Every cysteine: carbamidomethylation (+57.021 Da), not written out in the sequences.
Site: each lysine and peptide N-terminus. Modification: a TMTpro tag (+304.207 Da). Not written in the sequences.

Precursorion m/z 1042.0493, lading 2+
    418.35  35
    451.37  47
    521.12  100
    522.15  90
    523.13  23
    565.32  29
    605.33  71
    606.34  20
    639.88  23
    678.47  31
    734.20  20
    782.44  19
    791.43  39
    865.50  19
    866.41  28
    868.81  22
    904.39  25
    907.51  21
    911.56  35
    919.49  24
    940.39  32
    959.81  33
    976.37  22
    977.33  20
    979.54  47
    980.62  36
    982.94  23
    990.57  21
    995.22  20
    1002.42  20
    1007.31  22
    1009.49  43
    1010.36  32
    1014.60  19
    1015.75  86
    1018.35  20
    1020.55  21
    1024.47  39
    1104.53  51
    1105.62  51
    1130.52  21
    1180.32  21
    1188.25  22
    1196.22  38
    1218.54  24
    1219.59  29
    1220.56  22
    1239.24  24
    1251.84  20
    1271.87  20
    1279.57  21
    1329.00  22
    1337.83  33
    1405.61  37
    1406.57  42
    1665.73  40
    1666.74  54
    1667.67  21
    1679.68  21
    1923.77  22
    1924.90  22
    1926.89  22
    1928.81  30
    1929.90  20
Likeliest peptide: IFLGEDAEEEIGTLSR
Match confidence: fairly confident, 90%
Chemical formula: C85[13C]7H148N20[15N]2O32; Monoisotopic mass: 2082.0806 Da; Mass error: +1.7 ppm; Matched intensity: 19%; Backbone bonds with an ion: 6 of 15; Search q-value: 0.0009; From protein: Retinoblastoma-like protein 2 (RBL2, Q08999); Taxon: Homo sapiens
Fragment assignments: 418.35 b1 | 565.32 b2 | 678.47 b3 | 904.39 y8 | 979.54 b6 | 980.62 b6 isotope | 1104.53 y10 | 1219.59 y11 | 1220.56 y11 isotope | 1405.61 y13 | 1665.73 y15

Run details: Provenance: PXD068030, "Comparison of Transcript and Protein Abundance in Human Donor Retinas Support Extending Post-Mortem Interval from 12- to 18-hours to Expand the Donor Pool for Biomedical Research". Source organism: Homo sapiens. The digesting enzyme was trypsin. The spectra come from Orbitrap Eclipse, and fragmentation was by CID. Expect fragment mass errors of up to 0.5 m/z.